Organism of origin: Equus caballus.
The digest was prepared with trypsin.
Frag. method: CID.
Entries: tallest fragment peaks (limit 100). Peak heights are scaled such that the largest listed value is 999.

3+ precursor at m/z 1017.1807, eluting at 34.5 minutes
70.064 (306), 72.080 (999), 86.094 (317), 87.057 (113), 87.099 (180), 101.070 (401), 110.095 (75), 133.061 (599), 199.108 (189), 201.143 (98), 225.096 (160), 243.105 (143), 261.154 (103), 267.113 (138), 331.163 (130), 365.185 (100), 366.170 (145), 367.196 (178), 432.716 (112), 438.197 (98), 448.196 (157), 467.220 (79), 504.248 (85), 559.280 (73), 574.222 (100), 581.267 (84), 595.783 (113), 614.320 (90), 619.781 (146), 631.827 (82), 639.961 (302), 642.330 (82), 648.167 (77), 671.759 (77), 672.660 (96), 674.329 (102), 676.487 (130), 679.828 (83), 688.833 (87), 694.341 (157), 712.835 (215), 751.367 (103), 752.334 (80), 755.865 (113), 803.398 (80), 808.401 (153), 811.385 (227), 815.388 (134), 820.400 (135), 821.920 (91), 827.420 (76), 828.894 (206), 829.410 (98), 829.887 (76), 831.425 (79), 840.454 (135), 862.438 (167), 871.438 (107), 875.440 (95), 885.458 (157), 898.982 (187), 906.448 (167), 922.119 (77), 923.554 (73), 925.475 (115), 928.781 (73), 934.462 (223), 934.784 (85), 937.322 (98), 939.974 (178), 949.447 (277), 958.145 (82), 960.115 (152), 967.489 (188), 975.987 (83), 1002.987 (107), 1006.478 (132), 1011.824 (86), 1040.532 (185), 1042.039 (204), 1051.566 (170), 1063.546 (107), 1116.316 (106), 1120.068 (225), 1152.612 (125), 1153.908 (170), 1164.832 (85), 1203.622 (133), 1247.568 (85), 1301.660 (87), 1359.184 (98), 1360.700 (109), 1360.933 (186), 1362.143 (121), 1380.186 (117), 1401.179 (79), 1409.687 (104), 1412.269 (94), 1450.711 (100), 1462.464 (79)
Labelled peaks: y1 +N 133.061; y4 +DTV 448.196; y8 925.475; y10 +NI 1152.612; b9 2+ 432.716; b16 2+ 828.894; b19 2+ +IQN 1006.478; b24 2+ 1301.660; b25 2+ +D 1359.184; b26 2+ +T 1409.687; y11-H2O 2+ 631.827; b5-H2O 504.248; b14-H2O 2+ 688.833; b16-NH3 2+ 820.400; b26-NH3 2+ 1401.179; b27-NH3 2+ 1450.711; P immonium 70.064; V immonium 72.080; L/I immonium 86.094; Q immonium 101.070
Peptide call: SVHTPDIGGQSTTLDFIQNIINHIDTVN
Confidence: 0.90
Mods: none | Theoretical neutral mass: 3048.5152 Da | Intensity explained: 30% | Bonds covered: 9 of 27 | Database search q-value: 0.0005 | Taxon: Equus caballus | Residues whose order the peaks leave open: S1-G9, Q10-F16, I17-Q18, I21-I24